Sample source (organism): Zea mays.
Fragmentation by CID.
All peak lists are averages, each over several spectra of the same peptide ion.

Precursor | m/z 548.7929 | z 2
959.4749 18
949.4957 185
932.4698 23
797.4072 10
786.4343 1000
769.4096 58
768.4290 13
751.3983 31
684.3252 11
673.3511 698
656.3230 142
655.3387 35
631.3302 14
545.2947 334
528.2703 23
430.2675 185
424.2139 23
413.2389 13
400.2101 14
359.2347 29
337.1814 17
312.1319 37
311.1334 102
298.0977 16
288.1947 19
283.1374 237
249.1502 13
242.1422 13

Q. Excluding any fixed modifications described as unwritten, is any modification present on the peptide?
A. No, there is none to report.

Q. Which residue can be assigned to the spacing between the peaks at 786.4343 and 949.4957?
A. The gap comes to 163.0614. The residue that fits is tyrosine (Y), residue mass 163.0633.

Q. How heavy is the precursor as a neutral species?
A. Evaluating 2 × (m/z − 1.00728) gives 1095.571 Da.

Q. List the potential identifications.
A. FYLQDAALR (99%)

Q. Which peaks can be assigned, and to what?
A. y7 786.4343 | y6 673.3511 | y5 545.2947 | a2 283.1374 | y4 430.2675 | y8 949.4957 | y6-NH3 656.3230 | b2 311.1334 | y7-NH3 769.4096 | b2 iso1 312.1319 | y6-H2O 655.3387 | y3 359.2347 | y5-NH3 528.2703 | y8-NH3 932.4698 | b3 424.2139 | y2 288.1947 | y6 2+ 337.1814 | int. LQ 242.1422 | y7-H2O 768.4290 | y4-NH3 413.2389

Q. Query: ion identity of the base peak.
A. m/z 786.4343 represents y7, namely the last 7 residues (LQDAALR), charge 1+.

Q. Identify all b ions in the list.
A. b2 and b3.

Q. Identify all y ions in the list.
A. y2, y3, y4, y5, y6, y7 and y8.